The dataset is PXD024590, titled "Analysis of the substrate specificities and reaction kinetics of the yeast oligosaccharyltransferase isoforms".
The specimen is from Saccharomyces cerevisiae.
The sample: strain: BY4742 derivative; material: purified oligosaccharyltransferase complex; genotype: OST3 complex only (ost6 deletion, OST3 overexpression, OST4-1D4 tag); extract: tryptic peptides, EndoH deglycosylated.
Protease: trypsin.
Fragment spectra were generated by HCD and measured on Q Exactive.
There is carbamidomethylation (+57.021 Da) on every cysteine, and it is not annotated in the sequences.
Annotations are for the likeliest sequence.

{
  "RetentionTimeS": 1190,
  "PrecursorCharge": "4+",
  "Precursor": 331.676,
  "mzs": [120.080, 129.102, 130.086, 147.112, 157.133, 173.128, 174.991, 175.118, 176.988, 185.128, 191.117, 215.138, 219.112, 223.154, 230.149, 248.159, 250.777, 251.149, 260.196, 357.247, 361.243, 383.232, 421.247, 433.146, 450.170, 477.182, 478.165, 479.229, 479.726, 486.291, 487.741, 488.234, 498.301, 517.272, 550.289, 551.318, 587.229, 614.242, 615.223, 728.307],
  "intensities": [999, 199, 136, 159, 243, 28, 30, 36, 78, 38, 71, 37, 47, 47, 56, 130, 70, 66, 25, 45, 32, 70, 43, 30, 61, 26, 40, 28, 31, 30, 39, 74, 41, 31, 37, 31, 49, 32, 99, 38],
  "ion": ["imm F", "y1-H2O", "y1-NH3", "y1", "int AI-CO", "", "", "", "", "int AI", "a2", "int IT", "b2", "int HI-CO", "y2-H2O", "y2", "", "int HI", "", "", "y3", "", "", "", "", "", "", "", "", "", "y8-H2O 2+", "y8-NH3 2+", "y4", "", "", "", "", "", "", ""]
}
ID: FAIQDNHHITK
Probability: 0.99
Runners-up: nothing close
Formula: C59H90N18O17 | Theoretical neutral mass: 1322.6731 Da | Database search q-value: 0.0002 | Protein: Nucleoporin POM152 (POM152, P39685) | Position in protein: 923-933 | Measured neutral mass: 1322.675 Da | Residues the ladder does not order: F1-A2, I3-H7